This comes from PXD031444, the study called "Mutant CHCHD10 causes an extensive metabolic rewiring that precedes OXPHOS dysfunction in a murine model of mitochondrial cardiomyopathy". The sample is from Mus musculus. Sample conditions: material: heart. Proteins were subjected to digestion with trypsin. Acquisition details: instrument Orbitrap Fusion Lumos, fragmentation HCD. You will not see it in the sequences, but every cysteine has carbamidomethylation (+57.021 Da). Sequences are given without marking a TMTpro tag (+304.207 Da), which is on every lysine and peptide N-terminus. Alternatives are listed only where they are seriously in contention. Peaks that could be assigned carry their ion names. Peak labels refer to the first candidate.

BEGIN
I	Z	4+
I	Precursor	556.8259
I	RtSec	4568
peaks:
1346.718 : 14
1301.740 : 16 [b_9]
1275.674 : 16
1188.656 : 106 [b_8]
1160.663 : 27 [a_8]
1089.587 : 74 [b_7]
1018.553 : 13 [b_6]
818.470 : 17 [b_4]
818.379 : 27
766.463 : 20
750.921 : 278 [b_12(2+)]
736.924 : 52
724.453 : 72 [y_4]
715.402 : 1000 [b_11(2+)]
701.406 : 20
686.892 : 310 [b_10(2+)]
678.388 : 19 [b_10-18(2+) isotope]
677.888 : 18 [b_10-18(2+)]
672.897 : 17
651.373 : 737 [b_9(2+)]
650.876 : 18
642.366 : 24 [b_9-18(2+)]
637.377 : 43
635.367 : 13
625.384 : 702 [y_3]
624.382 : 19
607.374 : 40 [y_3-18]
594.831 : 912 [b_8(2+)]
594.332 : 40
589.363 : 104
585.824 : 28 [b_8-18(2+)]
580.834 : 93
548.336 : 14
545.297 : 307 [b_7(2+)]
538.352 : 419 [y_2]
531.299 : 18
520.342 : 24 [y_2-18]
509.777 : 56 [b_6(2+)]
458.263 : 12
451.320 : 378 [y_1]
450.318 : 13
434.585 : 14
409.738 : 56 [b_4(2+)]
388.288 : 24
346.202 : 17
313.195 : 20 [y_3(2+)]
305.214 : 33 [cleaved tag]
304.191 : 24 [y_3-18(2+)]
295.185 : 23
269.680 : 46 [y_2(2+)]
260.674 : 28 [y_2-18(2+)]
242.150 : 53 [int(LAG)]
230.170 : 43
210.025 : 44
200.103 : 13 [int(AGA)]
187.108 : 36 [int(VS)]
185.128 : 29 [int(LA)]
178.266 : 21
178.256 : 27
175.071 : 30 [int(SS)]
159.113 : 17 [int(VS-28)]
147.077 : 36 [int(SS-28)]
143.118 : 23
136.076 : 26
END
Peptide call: LREDAEAVLAGAVSSK, probability 99%
PTMs: only the fixed ones | Molecular formula: C84[13C]14H168N22[15N]4O31 | Explained intensity: 88% | Cleavages seen: 11 of 15 | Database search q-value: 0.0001 | Protein match: Mitochondrial coenzyme A transporter SLC25A42 (Slc25a42, Q8R0Y8)